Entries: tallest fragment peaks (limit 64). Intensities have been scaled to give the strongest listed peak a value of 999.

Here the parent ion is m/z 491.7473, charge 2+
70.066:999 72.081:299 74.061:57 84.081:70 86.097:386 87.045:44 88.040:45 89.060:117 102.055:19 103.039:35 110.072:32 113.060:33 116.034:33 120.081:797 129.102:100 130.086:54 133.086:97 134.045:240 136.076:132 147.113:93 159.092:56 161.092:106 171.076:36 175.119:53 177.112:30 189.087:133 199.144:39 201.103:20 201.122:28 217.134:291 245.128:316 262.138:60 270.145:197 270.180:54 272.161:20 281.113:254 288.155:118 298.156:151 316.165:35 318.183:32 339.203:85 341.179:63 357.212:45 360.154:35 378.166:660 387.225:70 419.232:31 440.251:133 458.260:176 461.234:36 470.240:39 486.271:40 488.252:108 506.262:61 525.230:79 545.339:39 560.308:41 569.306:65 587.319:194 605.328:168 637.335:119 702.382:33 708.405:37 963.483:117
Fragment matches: 134.05: y1 +D, 281.11: y2 +F, 378.17: y3 +P, 525.23: y4 +F, 189.09: b2 +TS, 288.16: b3 +V, 387.23: b4 +V, 458.26: b5 +A, 605.33: b6 +F, 702.38: b7 +P, 116.03: y1-H2O, 360.15: y3-H2O, 171.08: b2-H2O, 270.15: b3-H2O, 440.25: b5-H2O, 587.32: b6-H2O, 74.06: a1, 161.09: a2, 199.14: internal VV, 217.13: internal FP-CO, 245.13: internal FP, 270.18: internal VVA, 316.17: internal AFP, 318.18: internal VAF, 357.21: internal SVVA, 70.07: imm P, 72.08: imm V, 88.04: imm D, 120.08: imm F
First choice: TSVVAFPFD - 99%
Molecular formula: C47H67N9O14
Calculated monoisotopic mass: 981.4807 Da
Precursor mass error: -0.7 ppm
Backbone bonds with an ion: 7 of 8
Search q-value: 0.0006
Termini: one end was not made by the enzyme
Order taken from the database: T1-S2

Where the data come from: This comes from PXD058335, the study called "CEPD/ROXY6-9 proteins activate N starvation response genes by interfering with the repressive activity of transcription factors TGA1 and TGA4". Taxonomy: Arabidopsis thaliana. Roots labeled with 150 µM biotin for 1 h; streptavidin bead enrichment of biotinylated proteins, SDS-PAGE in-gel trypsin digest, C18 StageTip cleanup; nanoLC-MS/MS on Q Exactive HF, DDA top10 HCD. Recorded for this sample: strain: Col-0; material: root; treatment: biotin 150 µM, 1 h; extract: streptavidin pull-down of biotinylated proteins. Enzyme: trypsin. MS instrument: Q Exactive HF. Fragments with a clear isotope pattern were recalculated as singly charged ions.